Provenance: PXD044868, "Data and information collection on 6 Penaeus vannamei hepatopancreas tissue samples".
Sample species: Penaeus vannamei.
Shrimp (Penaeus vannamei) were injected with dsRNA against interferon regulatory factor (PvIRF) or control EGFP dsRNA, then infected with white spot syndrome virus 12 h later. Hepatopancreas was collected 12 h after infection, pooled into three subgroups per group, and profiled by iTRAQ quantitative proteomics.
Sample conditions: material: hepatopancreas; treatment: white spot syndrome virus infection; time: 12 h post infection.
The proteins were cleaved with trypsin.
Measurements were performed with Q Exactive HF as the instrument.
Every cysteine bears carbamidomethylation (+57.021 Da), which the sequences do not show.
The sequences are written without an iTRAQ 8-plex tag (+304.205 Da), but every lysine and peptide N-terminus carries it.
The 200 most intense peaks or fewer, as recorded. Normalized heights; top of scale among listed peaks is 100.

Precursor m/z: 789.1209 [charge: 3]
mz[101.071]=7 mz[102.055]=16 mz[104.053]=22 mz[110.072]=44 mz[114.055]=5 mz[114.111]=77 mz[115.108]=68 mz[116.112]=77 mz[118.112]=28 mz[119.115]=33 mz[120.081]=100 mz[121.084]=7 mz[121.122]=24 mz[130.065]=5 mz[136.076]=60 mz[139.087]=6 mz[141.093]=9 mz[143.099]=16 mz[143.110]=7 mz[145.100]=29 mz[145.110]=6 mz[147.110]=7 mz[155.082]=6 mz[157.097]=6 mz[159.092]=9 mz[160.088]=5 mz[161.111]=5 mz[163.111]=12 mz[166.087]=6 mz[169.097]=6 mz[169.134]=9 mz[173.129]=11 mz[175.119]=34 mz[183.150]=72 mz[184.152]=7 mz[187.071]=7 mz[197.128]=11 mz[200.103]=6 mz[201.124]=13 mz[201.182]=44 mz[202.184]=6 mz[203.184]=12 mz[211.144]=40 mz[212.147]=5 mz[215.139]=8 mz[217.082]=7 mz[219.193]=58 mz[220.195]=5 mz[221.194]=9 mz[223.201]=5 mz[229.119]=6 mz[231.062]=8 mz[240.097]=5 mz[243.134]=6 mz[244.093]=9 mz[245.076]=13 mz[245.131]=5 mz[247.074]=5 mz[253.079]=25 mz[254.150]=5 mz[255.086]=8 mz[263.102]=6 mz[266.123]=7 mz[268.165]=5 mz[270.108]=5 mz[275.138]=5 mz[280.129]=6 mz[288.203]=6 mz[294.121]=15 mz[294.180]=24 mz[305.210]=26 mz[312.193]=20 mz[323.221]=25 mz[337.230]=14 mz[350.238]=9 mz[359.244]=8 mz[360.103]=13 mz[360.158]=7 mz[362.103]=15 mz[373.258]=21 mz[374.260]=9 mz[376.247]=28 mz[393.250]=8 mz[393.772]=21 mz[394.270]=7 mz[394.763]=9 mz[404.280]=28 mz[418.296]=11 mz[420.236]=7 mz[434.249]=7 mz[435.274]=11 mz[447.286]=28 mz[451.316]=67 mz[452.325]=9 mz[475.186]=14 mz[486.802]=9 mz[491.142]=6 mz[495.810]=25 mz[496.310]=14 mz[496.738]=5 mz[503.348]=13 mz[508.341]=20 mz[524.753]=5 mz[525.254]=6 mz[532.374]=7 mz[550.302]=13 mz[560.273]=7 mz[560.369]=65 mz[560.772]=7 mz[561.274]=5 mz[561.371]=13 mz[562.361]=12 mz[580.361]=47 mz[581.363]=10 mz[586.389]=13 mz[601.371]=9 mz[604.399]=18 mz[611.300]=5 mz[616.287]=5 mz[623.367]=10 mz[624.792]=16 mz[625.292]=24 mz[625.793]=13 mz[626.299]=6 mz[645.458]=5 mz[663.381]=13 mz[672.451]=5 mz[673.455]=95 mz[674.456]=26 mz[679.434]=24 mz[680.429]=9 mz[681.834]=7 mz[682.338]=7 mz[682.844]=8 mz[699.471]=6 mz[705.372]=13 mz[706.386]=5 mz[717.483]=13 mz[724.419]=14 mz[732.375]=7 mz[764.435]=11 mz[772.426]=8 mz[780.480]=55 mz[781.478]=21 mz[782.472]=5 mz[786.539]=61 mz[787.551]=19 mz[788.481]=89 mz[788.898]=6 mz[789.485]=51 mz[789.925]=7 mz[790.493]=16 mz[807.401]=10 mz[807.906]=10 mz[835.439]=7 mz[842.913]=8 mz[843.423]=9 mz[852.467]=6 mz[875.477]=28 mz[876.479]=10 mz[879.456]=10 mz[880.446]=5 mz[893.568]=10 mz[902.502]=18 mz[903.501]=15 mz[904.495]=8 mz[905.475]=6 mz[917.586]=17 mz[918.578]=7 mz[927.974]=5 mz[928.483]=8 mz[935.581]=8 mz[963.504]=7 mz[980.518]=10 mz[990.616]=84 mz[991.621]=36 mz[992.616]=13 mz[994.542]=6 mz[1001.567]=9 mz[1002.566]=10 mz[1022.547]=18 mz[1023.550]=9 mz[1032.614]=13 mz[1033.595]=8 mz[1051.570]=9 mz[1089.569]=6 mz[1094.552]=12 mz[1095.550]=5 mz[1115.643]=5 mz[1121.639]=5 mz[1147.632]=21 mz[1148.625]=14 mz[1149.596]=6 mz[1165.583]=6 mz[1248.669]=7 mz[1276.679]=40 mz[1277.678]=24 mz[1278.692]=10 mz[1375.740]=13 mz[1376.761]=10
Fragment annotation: 451.316 = y1 +K, 580.361 = y2 +E, 679.434 = y3 +V, 780.480 = y4 +T, 893.568 = y5 +I, 990.616 = y6 +P, 495.810 = y6^2, 376.247 = b1 +A, 447.286 = b2 +A, 560.369 = b3 +L, 673.455 = b4 +I, 786.539 = b5 +L, 917.586 = b6 +M, 1032.614 = b7 +D, 1147.632 = b8 +D, 1276.679 = b9 +E, 1375.740 = b10 +V, 562.361 = y2-H2O, 486.802 = y6-H2O^2, 532.374 = a3, 645.458 = a4, 294.180 = internal PIT-H2O, 312.193 = internal PIT, 360.103 = internal DDE, 360.158 = internal LMD, 362.103 = internal MDD, 475.186 = internal LMDD, 491.142 = internal MDDE, 102.055 = imm(E), 104.053 = imm(M), 114.111 = reporter ion, 115.108 = reporter ion, 116.112 = reporter ion, 118.112 = reporter ion, 119.115 = reporter ion, 121.122 = reporter ion, 496.310 = y6^2 M+1, 561.371 = b3 M+1, 581.363 = y2 M+1, 674.456 = b4 M+1, 781.478 = y4 M+1, 991.621 = y6 M+1, 992.616 = y6 M+2, 1148.625 = b8 M+1, 1277.678 = b9 M+1, 1278.692 = b9 M+2
Leading candidate: AALILMDDEVPITVEK
ID confidence: 99%
Modifications: only the fixed ones; Intensity explained: 41%; Bonds covered: 15 of 15; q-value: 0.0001; Protein match: Large ribosomal subunit protein P1 (C7M84_013209, A0A423SWS8); Protein positions: 12-27; Protein's organism: Penaeus vannamei; Peptide ends: one end was not made by the enzyme